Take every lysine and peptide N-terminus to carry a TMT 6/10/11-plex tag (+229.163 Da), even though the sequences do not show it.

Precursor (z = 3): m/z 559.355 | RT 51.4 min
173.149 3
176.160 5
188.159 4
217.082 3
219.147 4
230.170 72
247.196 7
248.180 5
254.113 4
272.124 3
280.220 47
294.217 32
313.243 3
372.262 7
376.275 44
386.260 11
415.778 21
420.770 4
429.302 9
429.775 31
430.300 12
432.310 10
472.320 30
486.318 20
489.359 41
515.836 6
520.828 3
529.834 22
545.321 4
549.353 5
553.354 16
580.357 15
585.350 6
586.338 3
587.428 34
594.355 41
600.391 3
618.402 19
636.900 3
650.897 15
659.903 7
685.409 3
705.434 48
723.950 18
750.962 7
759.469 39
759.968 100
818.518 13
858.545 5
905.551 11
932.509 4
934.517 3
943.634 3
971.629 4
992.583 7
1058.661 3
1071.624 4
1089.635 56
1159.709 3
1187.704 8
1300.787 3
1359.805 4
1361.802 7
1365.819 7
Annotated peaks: 217.082 = SE internal, 230.170 = cleaved tag, 254.113 = PSS-H2O internal, 272.124 = PSS internal, 294.217 = b1++, 376.275 = y1, 386.260 = b3++, 420.770 = b4-H2O++, 429.775 = b4++, 486.318 = b5++, 489.359 = y2, 520.828 = b6-H2O++, 529.834 = b6++, 545.321 = y8++, 553.354 = prec-H2O+++, 585.350 = b7-H2O++, 587.428 = b1, 594.355 = b7++, 600.391 = y3-H2O, 618.402 = y3, 650.897 = b8++, 705.434 = y4, 818.518 = y5, 858.545 = b4, 905.551 = y6, 943.634 = a5, 971.629 = b5, 992.583 = y7, 1058.661 = b6, 1071.624 = y8-H2O, 1089.635 = y8, 1159.709 = a7, 1187.704 = b7, 1300.787 = b8
Call: KPSSLSELK (99%)
Mods: only the fixed ones
Share of listed intensity explained: 60%
Bond coverage: 8 of 8
Protein match: Rabconnectin-3B, isoform A (Rbcn-3B, Q9W543)
Position in protein: 1141-1149
Organism: Drosophila melanogaster
Precursor neutral mass: 1675.043 Da
Order not shown by the fragments: none

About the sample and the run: The sample was prepared from Drosophila melanogaster. The proteins had been digested by trypsin. The instrument in this experiment was Orbitrap Fusion; ions were fragmented by HCD.